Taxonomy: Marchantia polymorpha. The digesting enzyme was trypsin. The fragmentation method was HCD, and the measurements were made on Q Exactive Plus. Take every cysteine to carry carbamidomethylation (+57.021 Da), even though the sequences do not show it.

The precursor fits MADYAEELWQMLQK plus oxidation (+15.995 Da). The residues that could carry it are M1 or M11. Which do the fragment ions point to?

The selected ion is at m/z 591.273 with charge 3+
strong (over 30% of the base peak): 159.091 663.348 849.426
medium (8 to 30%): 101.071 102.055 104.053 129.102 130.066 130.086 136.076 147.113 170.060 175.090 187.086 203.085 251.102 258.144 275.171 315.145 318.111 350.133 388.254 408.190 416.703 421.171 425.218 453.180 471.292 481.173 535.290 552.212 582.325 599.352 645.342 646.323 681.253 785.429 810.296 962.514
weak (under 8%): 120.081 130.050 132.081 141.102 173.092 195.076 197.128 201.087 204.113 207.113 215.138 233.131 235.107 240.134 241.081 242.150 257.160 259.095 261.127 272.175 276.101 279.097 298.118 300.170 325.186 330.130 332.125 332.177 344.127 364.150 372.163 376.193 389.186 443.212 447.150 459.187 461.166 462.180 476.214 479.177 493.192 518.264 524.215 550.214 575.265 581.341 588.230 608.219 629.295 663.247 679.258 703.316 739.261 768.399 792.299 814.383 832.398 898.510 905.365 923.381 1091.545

The modified site is M11, giving MADYAEELWQM[Oxidation]LQK. The modification must be on M11, not on M1, to fit y10++ at 646.323, y5 at 663.348 and y6 at 849.426.

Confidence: 99%
Fragment assignments:
159.091 imm W
849.426 y6
663.348 y5
147.113 y1
785.429 y6-CH4SO
102.055 imm E
104.053 imm M
646.323 y10++
318.111 b3
175.090 a2
535.290 y4
130.086 y1-NH3
810.296 b7
203.085 b2
136.076 imm Y
350.133 ADY internal
258.144 y2-NH3
681.253 b6
552.212 b5
425.218 y6++
599.352 y5-CH4SO
421.171 ADYA internal
416.703 y6-NH3++
453.180 a4
315.145 WQ internal
275.171 y2
388.254 y3
471.292 y4-CH4SO
251.102 DY-CO internal
101.071 imm Q
481.173 b4
129.102 y1-H2O
962.514 y7
389.186 QM[Oxidation]L internal
279.097 DY internal
201.087 AE internal
330.130 AEE internal
462.180 WQM[Oxidation] internal
364.150 YAE internal
235.107 YA internal
923.381 b8
575.265 LWQM[Oxidation] internal
898.510 y7-CH4SO
242.150 LQ internal
257.160 y2-H2O
832.398 y6-NH3
479.177 DYAE internal
276.101 QM[Oxidation] internal
524.215 a5
300.170 LW internal
493.192 YAEE internal
233.131 M[Oxidation]L-CO internal
1091.545 y8
272.175 LW-CO internal
207.113 YA-CO internal
663.247 b6-H2O
905.365 b8-H2O
173.092 AE-CO internal
518.264 y4-NH3
261.127 M[Oxidation]L internal
443.212 AEEL internal
332.177 y5++